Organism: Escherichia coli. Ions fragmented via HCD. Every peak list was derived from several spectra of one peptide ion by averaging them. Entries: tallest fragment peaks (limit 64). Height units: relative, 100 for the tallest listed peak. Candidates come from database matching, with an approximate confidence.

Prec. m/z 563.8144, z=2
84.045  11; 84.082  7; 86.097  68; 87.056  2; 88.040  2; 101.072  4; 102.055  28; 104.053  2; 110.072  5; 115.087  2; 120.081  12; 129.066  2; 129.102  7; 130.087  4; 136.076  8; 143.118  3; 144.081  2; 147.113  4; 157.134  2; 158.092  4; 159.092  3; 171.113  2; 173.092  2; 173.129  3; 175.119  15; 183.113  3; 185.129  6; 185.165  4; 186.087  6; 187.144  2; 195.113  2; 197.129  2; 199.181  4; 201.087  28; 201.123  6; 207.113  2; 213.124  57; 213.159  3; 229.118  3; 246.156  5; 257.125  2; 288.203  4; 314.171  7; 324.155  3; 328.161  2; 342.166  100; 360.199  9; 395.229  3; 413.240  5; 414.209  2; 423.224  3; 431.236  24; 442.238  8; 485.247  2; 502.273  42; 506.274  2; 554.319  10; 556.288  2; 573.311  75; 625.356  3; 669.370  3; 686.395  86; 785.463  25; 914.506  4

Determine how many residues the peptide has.
11 residues long.

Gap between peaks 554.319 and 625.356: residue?
The observed gap, 71.037, agrees with the residue mass of alanine (A), 71.037.

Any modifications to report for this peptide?
Yes, specifically formylation on the N-terminus.

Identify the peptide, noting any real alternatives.
[+27.9949]-LAEVLAAANAR
Confidence: 99%

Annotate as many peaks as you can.
342.166  b3
686.395  y7
573.311  y6
86.097  Imm-L/I
213.124  b2
502.273  y5
201.087  int(AE)
102.055  Imm-E
785.463  y8
431.236  y4
175.119  y1
84.045  Imm-E-H2O
554.319  b5
360.199  y3
314.171  a3
185.129  a2
201.123  int(EV-CO)
186.087  int(AN)
413.240  int(AEVL)
246.156  y2
185.165  int(VL-CO)
158.092  y1-NH3
914.506  y9
625.356  b6
324.155  b3-H2O
669.370  y7-NH3
213.159  int(VL)
423.224  b4-H2O
229.118  int(EV)
328.161  int(AAAN)
257.125  int(AAN)
556.288  y6-NH3
87.056  Imm-N
414.209  y4-NH3
173.092  int(AE-CO)
485.247  y5-NH3
195.113  b2-H2O

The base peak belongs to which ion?
The signal at m/z 342.166 corresponds to b3, namely the first 3 residues (LAE), charge 1+.

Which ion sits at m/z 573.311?
m/z 573.311: y6, the last 6 residues (AAANAR), charge 1+.